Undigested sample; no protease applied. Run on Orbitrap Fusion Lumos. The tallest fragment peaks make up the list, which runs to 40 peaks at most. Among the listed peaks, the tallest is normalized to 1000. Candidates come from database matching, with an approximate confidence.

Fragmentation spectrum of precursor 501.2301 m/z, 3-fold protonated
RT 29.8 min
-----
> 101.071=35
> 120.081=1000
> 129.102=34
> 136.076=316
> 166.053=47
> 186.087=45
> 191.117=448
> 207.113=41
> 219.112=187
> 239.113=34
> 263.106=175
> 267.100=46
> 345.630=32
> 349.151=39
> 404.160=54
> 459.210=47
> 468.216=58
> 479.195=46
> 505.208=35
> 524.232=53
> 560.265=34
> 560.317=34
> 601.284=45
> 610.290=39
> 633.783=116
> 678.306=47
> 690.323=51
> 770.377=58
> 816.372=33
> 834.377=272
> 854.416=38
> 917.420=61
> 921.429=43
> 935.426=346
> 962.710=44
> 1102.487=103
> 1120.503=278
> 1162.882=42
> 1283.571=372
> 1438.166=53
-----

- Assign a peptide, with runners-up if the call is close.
    FAYGQTGSGKTHTM[+15.9949]: 0.99

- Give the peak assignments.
  y(1) 166.053 | y(2) 267.100 | y(3) 404.160 | y(4) 505.208 | y(6) 690.323 | y(8) 834.377 | y(9) 935.426 | y(9)^2+ 468.216 | y(11) 1120.503 | y(12) 1283.571 | b(2) 219.112 | y(8)-64 770.377 | y(8)-18 816.372 | y(9)-18 917.420 | y(9)-18^2+ 459.210 | y(11)-18 1102.487 | a(2) 191.117 | internal-GQ 186.087 | internal-TH 239.113 | internal-YGQ 349.151 | Imm-Q 101.071 | Imm-F 120.081 | Imm-Y 136.076

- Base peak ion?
  The signal at m/z 120.081 corresponds to Imm-F, namely the immonium ion of phenylalanine.

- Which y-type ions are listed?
  y1, y2, y3, y4, y6, y8, y9, y11 and y12.

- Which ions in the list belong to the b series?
  b2.